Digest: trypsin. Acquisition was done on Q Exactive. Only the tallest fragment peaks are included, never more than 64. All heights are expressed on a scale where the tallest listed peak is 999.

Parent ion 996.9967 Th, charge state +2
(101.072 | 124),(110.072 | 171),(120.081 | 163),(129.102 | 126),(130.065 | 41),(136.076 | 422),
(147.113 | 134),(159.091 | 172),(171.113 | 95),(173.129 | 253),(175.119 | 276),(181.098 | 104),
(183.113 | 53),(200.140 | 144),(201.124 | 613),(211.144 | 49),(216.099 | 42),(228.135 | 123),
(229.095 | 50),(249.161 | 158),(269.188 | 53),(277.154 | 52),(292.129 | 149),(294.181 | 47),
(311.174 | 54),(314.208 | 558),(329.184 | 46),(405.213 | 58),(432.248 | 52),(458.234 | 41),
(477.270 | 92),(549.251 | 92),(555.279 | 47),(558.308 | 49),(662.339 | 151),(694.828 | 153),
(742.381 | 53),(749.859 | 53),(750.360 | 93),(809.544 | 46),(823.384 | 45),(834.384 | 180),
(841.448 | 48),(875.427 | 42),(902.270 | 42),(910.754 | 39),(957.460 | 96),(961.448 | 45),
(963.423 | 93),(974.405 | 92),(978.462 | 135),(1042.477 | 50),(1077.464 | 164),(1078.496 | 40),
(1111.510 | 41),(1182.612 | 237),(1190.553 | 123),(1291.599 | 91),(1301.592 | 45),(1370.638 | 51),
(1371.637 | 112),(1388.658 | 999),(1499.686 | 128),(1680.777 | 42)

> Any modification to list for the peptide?
The answer is no.

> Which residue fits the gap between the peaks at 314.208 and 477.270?
Spacing 163.062 -> tyrosine (Y), residue mass 163.063.

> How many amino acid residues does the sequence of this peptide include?
It contains 18 residues.

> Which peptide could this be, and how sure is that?
SLIYQPTLNEGDLSDEAK
Certainty: almost certain

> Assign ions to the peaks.
y13: 1388.658
b2: 201.124
b3: 314.208
imm Y: 136.076
a2: 173.129
y8: 834.384
y10: 1077.464
int IY-CO: 249.161
y13++: 694.828
y6: 662.339
int YQ: 292.129
y2-H2O: 200.140
y1: 147.113
y14-NH3: 1499.686
y1-H2O: 129.102
imm Q: 101.072
y11: 1190.553
int LN: 228.135
y13-NH3: 1371.637
y9: 963.423
y14-H2O++ iso1: 750.360
y5: 549.251
b4: 477.270
y12: 1291.599
int IYQ: 405.213
b2-H2O: 183.113
y14-H2O++: 749.859
int IY: 277.154
y13-H2O: 1370.638
int PTLNE: 555.279
y3-H2O: 329.184

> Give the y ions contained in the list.
y1, y5, y6, y8, y9, y10, y11, y12 and y13.

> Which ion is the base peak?
m/z 1388.658 is labelled y13, which refers to the last 13 residues (PTLNEGDLSDEAK), charge 1+.

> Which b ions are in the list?
b2, b3 and b4.